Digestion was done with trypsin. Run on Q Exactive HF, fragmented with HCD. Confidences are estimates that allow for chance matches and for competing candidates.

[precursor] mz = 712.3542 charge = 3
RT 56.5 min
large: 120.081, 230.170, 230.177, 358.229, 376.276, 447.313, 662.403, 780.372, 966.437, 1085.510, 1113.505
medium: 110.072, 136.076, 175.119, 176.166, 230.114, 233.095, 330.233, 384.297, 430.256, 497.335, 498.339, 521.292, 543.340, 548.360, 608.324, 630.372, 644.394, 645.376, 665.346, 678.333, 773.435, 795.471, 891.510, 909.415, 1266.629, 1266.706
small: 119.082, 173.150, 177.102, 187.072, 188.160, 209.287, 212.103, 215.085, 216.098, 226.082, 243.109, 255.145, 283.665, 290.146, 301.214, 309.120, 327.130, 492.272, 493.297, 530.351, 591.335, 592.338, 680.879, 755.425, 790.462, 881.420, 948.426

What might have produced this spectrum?
(+229.16)-QYSGDEGFMTQNTAK(+229.16) [0.99]

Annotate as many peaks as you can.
{"imm. F": 120.08, "whole tag": 230.17, "b7": 966.44, "b5": 780.37, "y1": 376.28, "y2": 447.31, "a8": 1085.51, "b8": 1113.51, "y4": 662.40, "b1": 358.23, "y3": 548.36, "b6": 909.42, "b2": 521.29, "b3": 608.32, "y4-NH3": 645.38, "imm. Y": 136.08, "y5-NH3": 773.44, "y6": 891.51, "int. TQ": 230.11, "a1": 330.23, "b4": 665.35, "y4-H2O": 644.39, "int. MT": 233.10, "a6": 881.42, "y5": 790.46, "int. QN": 243.11, "a2": 493.30, "b7-H2O": 948.43, "int. MT-H2O": 215.09, "int. EG": 187.07, "int. TQ-H2O": 212.10, "int. NT": 216.10, "y3-H2O": 530.35}

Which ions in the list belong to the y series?
y1, y2, y3, y4, y5 and y6.